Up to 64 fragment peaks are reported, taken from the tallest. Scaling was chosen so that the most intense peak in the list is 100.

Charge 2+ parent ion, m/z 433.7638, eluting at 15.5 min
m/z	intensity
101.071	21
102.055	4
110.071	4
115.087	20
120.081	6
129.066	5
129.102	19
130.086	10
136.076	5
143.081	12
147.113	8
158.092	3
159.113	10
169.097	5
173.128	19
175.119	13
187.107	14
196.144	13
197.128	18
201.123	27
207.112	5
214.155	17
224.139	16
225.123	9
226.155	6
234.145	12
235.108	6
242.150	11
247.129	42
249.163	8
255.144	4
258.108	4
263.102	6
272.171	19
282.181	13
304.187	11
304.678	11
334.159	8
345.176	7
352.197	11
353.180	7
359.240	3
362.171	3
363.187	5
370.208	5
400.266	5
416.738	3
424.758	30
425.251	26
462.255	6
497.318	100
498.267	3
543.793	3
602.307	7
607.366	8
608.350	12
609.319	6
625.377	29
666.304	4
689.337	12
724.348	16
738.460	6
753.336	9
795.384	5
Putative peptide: QLQPKPR (very high)
Modified residues: none | Formula: C38H67N13O10 | Calculated mass: 865.5134 Da | Explained intensity: 48% | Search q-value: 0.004 | Source protein: Hydroxysteroid dehydrogenase-like protein 2 (HSDL2, Q6YN16) | Protein's organism: Homo sapiens | Neutral mass: 865.513 Da | Cleavage: one end was not made by the enzyme | Residues whose order the peaks leave open: none
What each peak is:
175.119	y1
272.171	y2
400.266	y3
497.318	y4
249.163	y4++
625.377	y5
738.460	y6
242.150	b2
370.208	b3
158.092	y1-NH3
255.144	y2-NH3
608.350	y5-NH3
304.678	y5-NH3++
224.139	b2-H2O
225.123	b2-NH3
352.197	b3-H2O
353.180	b3-NH3
101.071	a1
214.155	a2
424.758	parent-H2O++
425.251	parent-NH3++
226.155	int(PK)

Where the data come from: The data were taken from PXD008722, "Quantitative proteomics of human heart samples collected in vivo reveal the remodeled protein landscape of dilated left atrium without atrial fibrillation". Species sampled: Homo sapiens. Protease for the digest: trypsin. Spectra from Q Exactive, fragmentation method HCD.